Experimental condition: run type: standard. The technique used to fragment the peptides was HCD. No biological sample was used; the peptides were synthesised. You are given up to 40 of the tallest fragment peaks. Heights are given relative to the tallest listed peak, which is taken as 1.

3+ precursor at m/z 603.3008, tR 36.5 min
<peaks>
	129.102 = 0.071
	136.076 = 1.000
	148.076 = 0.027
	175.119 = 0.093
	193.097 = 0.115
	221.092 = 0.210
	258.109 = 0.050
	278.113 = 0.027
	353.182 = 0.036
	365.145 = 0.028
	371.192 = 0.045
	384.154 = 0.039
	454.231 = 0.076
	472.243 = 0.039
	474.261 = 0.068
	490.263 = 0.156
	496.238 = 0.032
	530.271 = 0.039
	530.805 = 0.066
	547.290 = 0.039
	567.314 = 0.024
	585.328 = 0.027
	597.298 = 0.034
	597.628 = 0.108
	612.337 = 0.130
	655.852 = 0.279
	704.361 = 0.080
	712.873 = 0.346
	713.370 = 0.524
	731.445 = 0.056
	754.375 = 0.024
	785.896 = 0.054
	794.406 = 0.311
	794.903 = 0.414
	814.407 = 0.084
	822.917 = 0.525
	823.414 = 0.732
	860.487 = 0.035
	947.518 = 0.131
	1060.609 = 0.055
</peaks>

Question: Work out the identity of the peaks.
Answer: {"136.076": "imm(Y)", "175.119": "y1", "193.097": "a2", "221.092": "b2", "278.113": "int YN", "365.145": "int YNS", "384.154": "b3", "474.261": "y8++", "490.263": "y4", "530.805": "y9++", "597.298": "precursor-H2O+++", "597.628": "precursor-NH3+++", "612.337": "y10++", "655.852": "y11++", "704.361": "y12-NH3++", "712.873": "y12++", "713.370": "y12++ 13C", "731.445": "y6", "785.896": "y13-NH3++", "794.406": "y13++", "794.903": "y13++ 13C", "814.407": "y14-NH3++", "822.917": "y14++", "823.414": "y14++ 13C", "860.487": "y7", "947.518": "y8", "1060.609": "y9"}

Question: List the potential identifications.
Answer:
1) YGYNSYLSEKISLDR	firm

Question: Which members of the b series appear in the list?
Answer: b2 and b3.

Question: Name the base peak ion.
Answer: The peak at m/z 136.076 is imm(Y): the immonium ion of tyrosine.

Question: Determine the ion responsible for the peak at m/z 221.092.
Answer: That peak, m/z 221.092, is b2: the first 2 residues (YG), charge 1+.